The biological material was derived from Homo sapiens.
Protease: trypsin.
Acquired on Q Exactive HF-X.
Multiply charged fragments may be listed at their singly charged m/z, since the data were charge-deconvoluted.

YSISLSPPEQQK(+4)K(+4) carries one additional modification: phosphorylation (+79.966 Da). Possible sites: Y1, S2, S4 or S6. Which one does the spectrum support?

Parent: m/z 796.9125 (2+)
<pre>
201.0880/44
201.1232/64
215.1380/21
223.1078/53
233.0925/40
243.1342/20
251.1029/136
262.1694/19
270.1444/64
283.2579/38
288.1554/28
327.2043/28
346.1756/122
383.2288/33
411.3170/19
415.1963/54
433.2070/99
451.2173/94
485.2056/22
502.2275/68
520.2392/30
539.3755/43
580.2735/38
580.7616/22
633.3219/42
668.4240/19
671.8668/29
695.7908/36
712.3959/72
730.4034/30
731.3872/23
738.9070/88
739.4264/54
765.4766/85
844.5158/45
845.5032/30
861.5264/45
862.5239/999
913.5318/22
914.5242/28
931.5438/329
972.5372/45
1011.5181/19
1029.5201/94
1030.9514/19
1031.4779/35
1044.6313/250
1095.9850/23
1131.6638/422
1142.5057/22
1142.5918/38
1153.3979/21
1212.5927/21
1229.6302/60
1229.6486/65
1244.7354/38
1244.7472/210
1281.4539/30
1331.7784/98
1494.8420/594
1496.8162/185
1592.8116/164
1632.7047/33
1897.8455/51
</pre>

Placement on S6 fits b4 at 451.2173, y8 at 1029.5201 and y9 at 1142.5918; placement on S4 does not. When tested against b2 at 251.1029, b4 at 451.2173 and y8 at 1029.5201, the placement at S6 holds and the placement at S2 does not. b2 at 251.1029, b4 at 451.2173 and y8 at 1029.5201: consistent with S6, not with Y1. The modified residue is S6: YSISLS(ph)PPEQQK(+4)K(+4).

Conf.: high, 99%
Peak annotations: 201.12 [int(SI)]; 223.11 [a2]; 233.09 [b2-H2O]; 251.10 [b2]; 270.14 [int(SIS-H2O)]; 283.26 [y2]; 288.16 [int(SIS)]; 346.18 [b3-H2O]; 411.32 [y3]; 433.21 [b4-H2O]; 451.22 [b4]; 539.38 [y4]; 580.27 [int(PPEQQ)]; 633.32 [b6-H3PO4]; 668.42 [y5]; 671.87 [y11 2+]; 712.40 [int(PPEQQK(+4))]; 765.48 [y6]; 844.52 [y7-H2O]; 845.50 [y7-NH3]; 862.52 [y7]; 931.54 [y8-H3PO4]; 1011.52 [y8-H2O]; 1029.52 [y8]; 1044.63 [y9-H3PO4]; 1131.66 [y10-H3PO4]; 1142.59 [y9]; 1212.59 [b11-H3PO4]; 1229.63 [y10]; 1244.75 [y11-H3PO4]; 1331.78 [y12-H3PO4]; 1592.81 [precursor]